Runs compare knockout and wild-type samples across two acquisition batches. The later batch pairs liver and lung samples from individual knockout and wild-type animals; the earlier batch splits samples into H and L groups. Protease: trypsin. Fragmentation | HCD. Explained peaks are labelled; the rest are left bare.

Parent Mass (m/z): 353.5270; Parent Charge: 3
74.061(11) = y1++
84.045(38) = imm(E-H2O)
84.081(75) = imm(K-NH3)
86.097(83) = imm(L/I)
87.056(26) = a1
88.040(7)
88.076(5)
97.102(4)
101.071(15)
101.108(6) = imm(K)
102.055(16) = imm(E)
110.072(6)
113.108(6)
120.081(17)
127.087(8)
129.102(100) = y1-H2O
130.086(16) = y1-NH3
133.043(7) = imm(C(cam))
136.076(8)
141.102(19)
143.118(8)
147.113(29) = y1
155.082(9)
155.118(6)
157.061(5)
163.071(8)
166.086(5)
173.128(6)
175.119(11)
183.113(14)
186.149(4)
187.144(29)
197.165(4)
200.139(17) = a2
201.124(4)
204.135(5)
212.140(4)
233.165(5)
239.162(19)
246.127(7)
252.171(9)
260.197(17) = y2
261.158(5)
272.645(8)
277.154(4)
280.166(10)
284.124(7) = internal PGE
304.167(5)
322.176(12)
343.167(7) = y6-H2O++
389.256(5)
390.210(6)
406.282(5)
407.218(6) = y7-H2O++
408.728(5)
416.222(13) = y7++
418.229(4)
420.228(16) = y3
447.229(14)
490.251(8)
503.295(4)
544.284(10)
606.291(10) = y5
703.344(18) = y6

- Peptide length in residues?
  Its length is 9 residues.

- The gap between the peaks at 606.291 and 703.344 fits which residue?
  The match is proline (P): gap 97.053, residue mass 97.053.

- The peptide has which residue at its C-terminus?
  Lysine, written K.

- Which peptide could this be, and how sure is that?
  NLKPGEC[Carbamidomethyl]LK (prob. 99%)

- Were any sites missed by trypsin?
  There are none.

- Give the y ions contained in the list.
  y1, y2, y3, y5, y6 and y7.

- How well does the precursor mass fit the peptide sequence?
  m/z calculated: 353.5269. Resulting error: +0.1 ppm.

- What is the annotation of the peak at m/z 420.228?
  Ion: y3. m/z: 420.228. Corresponds to the last 3 residues (CLK), charge 1+.